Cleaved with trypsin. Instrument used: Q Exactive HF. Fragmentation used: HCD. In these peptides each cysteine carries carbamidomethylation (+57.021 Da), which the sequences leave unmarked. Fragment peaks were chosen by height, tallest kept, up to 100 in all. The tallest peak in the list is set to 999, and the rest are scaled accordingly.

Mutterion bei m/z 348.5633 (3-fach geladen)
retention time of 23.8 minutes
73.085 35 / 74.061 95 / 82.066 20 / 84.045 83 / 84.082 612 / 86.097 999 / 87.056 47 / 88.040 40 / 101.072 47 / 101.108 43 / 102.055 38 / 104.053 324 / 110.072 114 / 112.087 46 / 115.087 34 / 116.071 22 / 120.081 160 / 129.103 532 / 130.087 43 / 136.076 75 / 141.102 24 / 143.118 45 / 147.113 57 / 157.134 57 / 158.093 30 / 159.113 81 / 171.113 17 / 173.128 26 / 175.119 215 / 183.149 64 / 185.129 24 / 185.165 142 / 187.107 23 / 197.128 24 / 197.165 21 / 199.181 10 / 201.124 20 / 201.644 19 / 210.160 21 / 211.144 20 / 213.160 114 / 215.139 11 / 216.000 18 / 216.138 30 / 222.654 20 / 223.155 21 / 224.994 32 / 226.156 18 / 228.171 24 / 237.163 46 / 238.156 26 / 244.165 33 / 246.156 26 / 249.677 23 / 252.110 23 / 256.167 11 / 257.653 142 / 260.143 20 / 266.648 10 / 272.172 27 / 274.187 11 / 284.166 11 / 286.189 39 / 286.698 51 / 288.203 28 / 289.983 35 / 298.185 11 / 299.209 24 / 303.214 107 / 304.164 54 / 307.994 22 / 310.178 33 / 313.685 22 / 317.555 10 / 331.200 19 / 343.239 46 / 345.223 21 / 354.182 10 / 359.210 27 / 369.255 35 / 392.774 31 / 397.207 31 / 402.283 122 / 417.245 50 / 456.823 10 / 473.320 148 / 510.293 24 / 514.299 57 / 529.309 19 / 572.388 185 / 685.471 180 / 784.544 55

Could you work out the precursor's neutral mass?
Using (m/z − 1.00728) × 3, the mass is 1042.668 Da.

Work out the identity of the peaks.
175.119 (y1); 303.214 (y2); 402.283 (y3); 201.644 (y3++); 473.320 (y4); 237.163 (y4++); 572.388 (y5); 286.698 (y5++); 685.471 (y6); 343.239 (y6++); 784.544 (y7); 392.774 (y7++); 456.823 (y8++); 260.143 (b2); 359.210 (b3); 286.189 (b5++); 158.093 (y1-NH3); 143.118 (int VA-CO); 171.113 (int VA); 185.165 (int VL-CO); 213.160 (int VL); 228.171 (int KV); 299.209 (int AVK); 84.082 (Imm-K-NH3); 86.097 (Imm-L/I); 101.108 (Imm-K); 104.053 (Imm-M); 112.087 (Imm-R-NH3)

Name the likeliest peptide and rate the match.
#1 MKVLVAVKR (99%)